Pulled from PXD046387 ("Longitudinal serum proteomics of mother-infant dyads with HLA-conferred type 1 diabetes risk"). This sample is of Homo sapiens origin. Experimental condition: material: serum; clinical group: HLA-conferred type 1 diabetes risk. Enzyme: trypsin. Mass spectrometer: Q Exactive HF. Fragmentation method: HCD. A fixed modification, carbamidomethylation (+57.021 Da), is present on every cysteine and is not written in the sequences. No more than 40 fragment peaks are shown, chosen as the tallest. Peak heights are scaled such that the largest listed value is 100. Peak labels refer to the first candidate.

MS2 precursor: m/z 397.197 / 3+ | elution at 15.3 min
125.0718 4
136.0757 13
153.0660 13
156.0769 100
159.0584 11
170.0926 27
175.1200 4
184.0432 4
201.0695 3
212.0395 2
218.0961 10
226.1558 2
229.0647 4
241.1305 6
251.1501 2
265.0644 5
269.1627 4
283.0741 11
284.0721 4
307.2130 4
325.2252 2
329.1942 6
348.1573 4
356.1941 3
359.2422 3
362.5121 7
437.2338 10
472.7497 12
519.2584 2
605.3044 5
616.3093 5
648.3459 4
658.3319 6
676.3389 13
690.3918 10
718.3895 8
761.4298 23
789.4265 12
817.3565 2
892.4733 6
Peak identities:
y1 +H: 156.08
y2 +I: 269.16
y3 +S: 356.19
y4 +Y: 519.26
y5 +P: 616.31
y7(2+) +TR: 437.23
y8(2+) +A: 472.75
y2-18: 251.15
b2-17: 229.06
b7-17: 817.36
a2: 218.10
int. ATR: 329.19
int. PYS: 348.16
imm Y: 136.08
Peptide call: NMATRPYSIH [0.99]
PTMs: none | Explained intensity: 47% | Species: Homo sapiens | Observed mass: 1188.569 Da | Peptide ends: one end was not made by the enzyme | Order not shown by the fragments: N1-M2, T4-R5